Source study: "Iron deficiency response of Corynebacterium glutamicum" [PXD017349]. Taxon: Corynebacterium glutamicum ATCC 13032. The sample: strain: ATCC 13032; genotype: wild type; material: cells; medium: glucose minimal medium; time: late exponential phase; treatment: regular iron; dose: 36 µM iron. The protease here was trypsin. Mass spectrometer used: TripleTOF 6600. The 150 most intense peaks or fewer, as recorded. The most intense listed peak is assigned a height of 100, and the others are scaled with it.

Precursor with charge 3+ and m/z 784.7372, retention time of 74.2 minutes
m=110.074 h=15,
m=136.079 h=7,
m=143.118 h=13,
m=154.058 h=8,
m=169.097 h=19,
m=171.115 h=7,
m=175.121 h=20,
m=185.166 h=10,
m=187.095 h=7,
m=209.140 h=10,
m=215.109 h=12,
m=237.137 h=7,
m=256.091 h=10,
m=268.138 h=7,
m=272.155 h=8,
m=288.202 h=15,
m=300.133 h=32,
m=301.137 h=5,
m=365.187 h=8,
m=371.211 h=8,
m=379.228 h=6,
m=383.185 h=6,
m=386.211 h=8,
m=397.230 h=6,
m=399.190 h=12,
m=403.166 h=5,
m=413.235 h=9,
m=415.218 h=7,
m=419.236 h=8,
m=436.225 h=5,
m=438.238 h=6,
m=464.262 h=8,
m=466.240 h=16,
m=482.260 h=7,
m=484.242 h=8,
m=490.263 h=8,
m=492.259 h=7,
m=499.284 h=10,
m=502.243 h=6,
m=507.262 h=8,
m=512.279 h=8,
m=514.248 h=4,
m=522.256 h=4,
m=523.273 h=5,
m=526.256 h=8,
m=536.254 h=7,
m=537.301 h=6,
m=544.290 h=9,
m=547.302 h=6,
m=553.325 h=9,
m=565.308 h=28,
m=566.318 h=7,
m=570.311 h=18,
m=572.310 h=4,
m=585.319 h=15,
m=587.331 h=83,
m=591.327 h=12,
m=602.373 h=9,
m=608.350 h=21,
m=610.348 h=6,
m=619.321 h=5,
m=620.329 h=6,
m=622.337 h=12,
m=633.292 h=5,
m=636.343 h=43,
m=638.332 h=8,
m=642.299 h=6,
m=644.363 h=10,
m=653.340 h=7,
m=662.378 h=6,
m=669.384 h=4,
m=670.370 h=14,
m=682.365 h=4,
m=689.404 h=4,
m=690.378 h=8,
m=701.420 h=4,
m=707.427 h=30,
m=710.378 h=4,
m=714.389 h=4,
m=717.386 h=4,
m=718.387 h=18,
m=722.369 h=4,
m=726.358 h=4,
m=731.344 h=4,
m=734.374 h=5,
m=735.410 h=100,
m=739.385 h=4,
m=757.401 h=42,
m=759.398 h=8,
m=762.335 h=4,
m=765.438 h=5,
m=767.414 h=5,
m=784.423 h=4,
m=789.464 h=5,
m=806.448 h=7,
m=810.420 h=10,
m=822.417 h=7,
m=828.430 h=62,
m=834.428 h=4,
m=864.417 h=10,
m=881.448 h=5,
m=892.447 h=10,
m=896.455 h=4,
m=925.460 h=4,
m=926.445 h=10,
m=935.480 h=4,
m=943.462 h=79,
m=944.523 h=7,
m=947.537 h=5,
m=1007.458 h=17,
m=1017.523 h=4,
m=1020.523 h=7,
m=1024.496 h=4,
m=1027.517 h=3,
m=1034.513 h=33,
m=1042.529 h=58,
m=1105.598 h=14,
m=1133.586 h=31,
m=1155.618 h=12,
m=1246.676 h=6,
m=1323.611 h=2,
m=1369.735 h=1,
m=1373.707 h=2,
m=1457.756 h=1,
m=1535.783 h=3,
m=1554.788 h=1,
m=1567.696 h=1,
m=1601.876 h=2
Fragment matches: 175.121 (y1 +R), 288.202 (y2 +I), 419.236 (y3 +M), 587.331 (y5 +PA), 734.374 (y6 +M(ox)), 892.447 (y8 +AS), 1007.458 (y9 +D), 171.115 (b2 +GI), 272.155 (b3 +T), 499.284 (b5 +NL), 636.343 (b6 +H), 735.410 (b7 +V), 1034.513 (b10 +PSD), 1133.586 (b11 +V), 1246.676 (b12 +I), 570.311 (y5-NH3), 670.370 (y6-CH4SO), 828.430 (y8-CH4SO), 943.462 (y9-CH4SO), 1042.529 (y10-CH4SO), 1155.618 (y11-CH4SO), 482.260 (b5-NH3), 619.321 (b6-NH3), 718.387 (b7-NH3), 722.369 (b14-NH3^2), 757.401 (b15-H2O^2), 1024.496 (b20-NH3^2), 143.118 (a2), 608.350 (a6), 1105.598 (a11), 300.133 (int PAM), 415.218 (int SDVI), 464.262 (int NLHV), 466.240 (int TNLH), 110.074 (imm. H), 301.137 (int PAM iso1)
Putative peptide: GITNLHVPSDVIVDASM(ox)PAMIR
Conf.: 99%
Mods: oxidation on M17; Calculated mass: 2351.1977 Da; Matched intensity: 57%; Bonds covered: 15 of 21; Source protein: Isocitrate dehydrogenase [NADP] (icd, P50216)